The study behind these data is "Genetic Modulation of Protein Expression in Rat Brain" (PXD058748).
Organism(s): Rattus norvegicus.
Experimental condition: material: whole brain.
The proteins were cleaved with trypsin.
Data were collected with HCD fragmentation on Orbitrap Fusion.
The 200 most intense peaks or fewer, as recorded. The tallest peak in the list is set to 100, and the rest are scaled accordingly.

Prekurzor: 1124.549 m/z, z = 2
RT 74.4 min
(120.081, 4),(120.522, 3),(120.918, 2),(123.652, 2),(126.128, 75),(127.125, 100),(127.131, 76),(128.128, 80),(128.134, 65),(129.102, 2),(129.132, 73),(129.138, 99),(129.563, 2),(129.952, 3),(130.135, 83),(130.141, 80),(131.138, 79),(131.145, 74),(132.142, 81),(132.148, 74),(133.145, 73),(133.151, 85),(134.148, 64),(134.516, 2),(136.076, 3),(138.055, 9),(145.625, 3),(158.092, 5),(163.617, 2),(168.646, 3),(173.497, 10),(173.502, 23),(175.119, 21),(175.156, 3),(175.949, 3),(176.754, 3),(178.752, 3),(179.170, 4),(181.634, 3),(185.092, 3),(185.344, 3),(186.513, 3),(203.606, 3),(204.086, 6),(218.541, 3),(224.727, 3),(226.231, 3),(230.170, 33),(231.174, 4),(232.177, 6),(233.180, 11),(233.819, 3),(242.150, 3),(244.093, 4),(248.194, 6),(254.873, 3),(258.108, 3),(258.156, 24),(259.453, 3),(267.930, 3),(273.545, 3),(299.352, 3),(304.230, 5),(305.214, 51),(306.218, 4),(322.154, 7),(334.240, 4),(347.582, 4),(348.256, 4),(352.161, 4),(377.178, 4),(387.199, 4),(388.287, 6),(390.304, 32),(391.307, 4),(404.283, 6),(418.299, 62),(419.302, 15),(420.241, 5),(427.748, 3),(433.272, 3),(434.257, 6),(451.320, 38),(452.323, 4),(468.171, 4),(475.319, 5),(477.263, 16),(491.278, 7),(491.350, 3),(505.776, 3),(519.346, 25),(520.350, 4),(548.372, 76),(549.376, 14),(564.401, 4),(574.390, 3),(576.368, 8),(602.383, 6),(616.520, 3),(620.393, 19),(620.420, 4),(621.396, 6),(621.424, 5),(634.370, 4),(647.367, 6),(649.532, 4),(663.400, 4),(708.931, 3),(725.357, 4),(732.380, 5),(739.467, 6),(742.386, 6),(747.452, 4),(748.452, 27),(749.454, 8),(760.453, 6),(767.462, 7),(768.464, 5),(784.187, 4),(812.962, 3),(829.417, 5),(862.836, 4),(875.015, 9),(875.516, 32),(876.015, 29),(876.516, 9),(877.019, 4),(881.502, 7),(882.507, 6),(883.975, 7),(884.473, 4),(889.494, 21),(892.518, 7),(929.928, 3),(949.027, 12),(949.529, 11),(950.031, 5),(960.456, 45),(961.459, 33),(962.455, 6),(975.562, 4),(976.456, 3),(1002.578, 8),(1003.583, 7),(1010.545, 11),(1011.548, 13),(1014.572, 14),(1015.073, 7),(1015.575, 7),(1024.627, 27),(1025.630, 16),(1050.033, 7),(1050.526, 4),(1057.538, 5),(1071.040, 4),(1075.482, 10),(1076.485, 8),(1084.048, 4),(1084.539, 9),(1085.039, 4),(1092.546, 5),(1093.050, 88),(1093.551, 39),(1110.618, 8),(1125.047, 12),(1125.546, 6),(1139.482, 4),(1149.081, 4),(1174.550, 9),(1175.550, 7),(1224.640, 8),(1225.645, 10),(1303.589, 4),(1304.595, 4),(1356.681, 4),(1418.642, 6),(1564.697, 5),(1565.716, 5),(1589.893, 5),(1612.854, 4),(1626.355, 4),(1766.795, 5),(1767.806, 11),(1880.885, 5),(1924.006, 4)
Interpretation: (tmtpro)-LTTFNEVDMSNIQEM(ox)R (90%); else (tmtpro)-LTTFNEVDM(ox)SNIQEMR (5%)
Monoisotopic mass: 2247.0836 Da
Explained intensity: 64%
Backbone bonds with an ion: 10 of 15
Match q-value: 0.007
Protein: Dihydrolipoyllysine-residue succinyltransferase component of 2-oxoglutarate dehydrogenase complex, mitochondrial (Dlst, Q01205)
Order not fixed by the main ion series: M9-E14
Assigned peaks for the leading candidate:
120.081 → Imm-F
126.128 → reporter ion
127.125 → reporter ion
127.131 → reporter ion
128.128 → reporter ion
128.134 → reporter ion
129.132 → reporter ion
129.138 → reporter ion
130.135 → reporter ion
130.141 → reporter ion
131.138 → reporter ion
131.145 → reporter ion
132.142 → reporter ion
132.148 → reporter ion
133.145 → reporter ion
133.151 → reporter ion
134.148 → reporter ion
158.092 → y1-NH3
175.119 → y1
258.156 → y2-CH4SO
305.214 → cleaved tag
306.218 → cleaved tag isotope
322.154 → y2
387.199 → y3-CH4SO
390.304 → a1
391.307 → a1 isotope
418.299 → b1
419.302 → b1 isotope
491.350 → a2
519.346 → b2
520.350 → b2 isotope
602.383 → b3-H2O
620.393 → b3
621.396 → b3 isotope
739.467 → a4
742.386 → y6-CH4SO
767.462 → b4
768.464 → b4 isotope
829.417 → y7-CH4SO
881.502 → b5
882.507 → b5 isotope
960.456 → y8-CH4SO
961.459 → y8-CH4SO isotope
962.455 → y8-CH4SO 2nd isotope
1010.545 → b6
1011.548 → b6 isotope
1075.482 → y9-CH4SO
1076.485 → y9-CH4SO isotope
1092.546 → parent-CH4SO^2
1139.482 → y9
1174.550 → y10-CH4SO
1175.550 → y10-CH4SO isotope
1224.640 → b8
1225.645 → b8 isotope
1303.589 → y11-CH4SO
1304.595 → y11-CH4SO isotope
1564.697 → y13-CH4SO
1766.795 → y15-CH4SO